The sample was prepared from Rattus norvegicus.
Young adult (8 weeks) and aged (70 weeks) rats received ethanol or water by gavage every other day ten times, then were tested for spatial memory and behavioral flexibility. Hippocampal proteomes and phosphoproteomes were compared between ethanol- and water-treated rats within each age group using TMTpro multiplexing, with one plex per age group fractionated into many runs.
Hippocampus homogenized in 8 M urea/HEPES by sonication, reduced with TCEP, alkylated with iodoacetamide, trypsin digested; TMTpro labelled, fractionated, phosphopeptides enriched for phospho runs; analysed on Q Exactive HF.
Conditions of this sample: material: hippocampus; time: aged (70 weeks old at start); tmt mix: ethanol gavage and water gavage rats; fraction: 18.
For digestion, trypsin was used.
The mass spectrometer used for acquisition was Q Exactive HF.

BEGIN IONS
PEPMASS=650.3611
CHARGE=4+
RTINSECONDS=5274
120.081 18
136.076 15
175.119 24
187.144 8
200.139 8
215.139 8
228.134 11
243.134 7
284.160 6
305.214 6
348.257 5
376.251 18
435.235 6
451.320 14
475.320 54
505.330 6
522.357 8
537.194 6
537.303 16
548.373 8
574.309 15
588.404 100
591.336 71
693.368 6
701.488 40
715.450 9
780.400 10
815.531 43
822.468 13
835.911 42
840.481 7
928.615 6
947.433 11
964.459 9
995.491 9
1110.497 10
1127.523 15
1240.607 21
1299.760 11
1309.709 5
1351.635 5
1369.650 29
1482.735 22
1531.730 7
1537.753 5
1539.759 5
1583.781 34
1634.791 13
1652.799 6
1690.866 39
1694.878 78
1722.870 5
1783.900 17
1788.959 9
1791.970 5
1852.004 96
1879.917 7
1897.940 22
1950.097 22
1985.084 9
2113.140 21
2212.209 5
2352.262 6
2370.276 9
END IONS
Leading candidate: [+304.2071]-AVLLNLSTIELYGSNDPYRR
Est. probability: 99%
Modifications: a TMTpro tag on the N-terminus
Chemical formula: C110[13C]7H189N29[15N]2O35
Theoretical neutral mass: 2597.4138 Da
Backbone bonds with an ion: 14 of 19
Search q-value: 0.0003
Protein's organism: Rattus norvegicus
Order not shown by the fragments: G13-D16, P17-R19
Peak labels: 136.076 imm Y, 175.119 y1, 187.144 int TI-CO, 200.139 int LN-CO, 215.139 int TI, 228.134 int LN, 243.134 int IE, 305.214 intact tag, 348.257 a1, 376.251 b1, 475.320 b2, 574.309 y4-NH3, 588.404 b3, 591.336 y4, 701.488 b4, 815.531 b5, 835.911 y14²⁺, 928.615 b6, 947.433 y8-NH3, 964.459 y8, 1110.497 y9-NH3, 1127.523 y9, 1240.607 y10, 1351.635 y11-H2O, 1369.650 y11, 1482.735 y12, 1583.781 y13, 1652.799 y14-H2O, 1783.900 y15, 1879.917 y16-H2O, 1897.940 y16
Likely co-fragmented peptide: [+304.2071]-LSFTSVGSITSGYSQSSQVFGR, charge 4, m/z 650.59; its peaks: 505.330 b2, 693.368 y6, 780.400 y7, 840.481 b5, 995.491 y9